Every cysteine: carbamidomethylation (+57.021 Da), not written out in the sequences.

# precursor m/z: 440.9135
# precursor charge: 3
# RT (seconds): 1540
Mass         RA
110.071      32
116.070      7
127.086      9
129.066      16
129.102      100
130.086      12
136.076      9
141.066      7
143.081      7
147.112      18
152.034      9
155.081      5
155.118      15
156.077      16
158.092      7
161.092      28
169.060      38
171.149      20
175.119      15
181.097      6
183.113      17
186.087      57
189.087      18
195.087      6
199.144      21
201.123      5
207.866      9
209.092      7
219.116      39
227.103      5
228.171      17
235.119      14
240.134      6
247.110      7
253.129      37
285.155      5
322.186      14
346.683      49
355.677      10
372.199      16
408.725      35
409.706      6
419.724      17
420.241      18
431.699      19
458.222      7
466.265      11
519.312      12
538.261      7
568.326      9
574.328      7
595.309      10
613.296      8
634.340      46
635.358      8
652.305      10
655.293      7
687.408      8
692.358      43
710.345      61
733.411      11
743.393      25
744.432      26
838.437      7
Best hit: GQVVVKPGTTTPH, near certain
PTMs: none; Error: -0.8 ppm; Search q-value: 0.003; Species: Amycolatopsis mediterranei; Observed mass: 1319.719 Da; Specificity: one end was not made by the enzyme
Marked peaks:
y1: 156.077
y2: 253.129
y6: 613.296
y7: 710.345
y7++: 355.677
y8: 838.437
y8++: 419.724
y11++: 568.326
b2: 186.087
b3: 285.155
y2-H2O: 235.119
y5-H2O: 538.261
b2-NH3: 169.060
b5-NH3: 466.265
b12-H2O++: 574.328
a2: 158.092
internal-PGTTT: 458.222
imm(H): 110.071

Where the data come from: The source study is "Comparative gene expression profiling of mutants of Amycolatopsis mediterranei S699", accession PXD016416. Sample organism: Amycolatopsis mediterranei S699. Sample details: material: cells. Cleaved with trypsin. Acquired on Q Exactive.